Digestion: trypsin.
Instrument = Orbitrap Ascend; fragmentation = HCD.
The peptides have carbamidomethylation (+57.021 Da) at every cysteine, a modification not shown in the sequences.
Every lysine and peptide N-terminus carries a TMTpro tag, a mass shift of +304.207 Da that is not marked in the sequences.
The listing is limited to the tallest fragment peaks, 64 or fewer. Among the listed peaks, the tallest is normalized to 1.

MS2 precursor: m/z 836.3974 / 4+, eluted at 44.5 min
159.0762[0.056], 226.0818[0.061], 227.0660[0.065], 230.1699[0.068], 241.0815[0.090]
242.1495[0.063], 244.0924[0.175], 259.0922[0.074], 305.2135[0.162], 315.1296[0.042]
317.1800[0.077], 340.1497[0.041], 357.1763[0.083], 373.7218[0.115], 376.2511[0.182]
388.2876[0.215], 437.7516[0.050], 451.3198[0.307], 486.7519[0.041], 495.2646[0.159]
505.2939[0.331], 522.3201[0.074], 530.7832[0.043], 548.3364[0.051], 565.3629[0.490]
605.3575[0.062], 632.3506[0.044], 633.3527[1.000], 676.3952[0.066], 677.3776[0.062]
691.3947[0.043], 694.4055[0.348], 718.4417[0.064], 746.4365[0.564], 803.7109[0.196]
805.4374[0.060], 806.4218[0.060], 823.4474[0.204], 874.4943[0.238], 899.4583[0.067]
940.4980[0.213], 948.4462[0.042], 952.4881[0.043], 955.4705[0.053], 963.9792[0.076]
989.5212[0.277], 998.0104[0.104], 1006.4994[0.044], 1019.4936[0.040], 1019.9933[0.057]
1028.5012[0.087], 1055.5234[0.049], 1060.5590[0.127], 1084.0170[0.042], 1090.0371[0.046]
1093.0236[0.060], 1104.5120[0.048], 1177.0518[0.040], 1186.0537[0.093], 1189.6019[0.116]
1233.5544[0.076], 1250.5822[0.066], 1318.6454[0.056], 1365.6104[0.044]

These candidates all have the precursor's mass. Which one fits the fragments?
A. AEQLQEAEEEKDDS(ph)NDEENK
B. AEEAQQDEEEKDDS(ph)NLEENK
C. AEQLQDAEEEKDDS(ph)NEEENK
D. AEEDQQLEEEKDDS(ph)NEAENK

Answer: C
The b and y ion matches total 9 for A, 6 for B, 18 for C and 5 for D.

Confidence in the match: 99%
Ion assignments: y1 at 451.3198, y2 at 565.3629, y3 at 694.4055, y4 at 823.4474, y5 at 952.4881, y10 2+ at 948.4462, b1 at 376.2511, b2 at 505.2939, b3 at 633.3527, b4 at 746.4365, b5 at 874.4943, b6 at 989.5212, b7 at 1060.5590, b8 at 1189.6019, b9 at 1318.6454, b11 2+ at 940.4980, b12 2+ at 998.0104, b13 2+ at 1055.5234, y2-NH3 at 548.3364, y3-H2O at 676.3952, y3-NH3 at 677.3776, y4-H2O at 805.4374, y4-NH3 at 806.4218, y8-H3PO4 at 1250.5822, y9-H3PO4 at 1365.6104, y10-H3PO4 2+ at 899.4583, y11-H3PO4 2+ at 963.9792, y12-H3PO4 2+ at 1028.5012, y13-H3PO4 2+ at 1093.0236, y15-H3PO4 2+ at 1186.0537, b14-H3PO4 2+ at 1090.0371, a3 at 605.3575, a4 at 718.4417, EE-H2O internal at 241.0815, QL internal at 242.1495, QD internal at 244.0924, EE internal at 259.0922, QDA internal at 315.1296, LQD internal at 357.1763, EEK internal at 691.3947, tag ion at 305.2135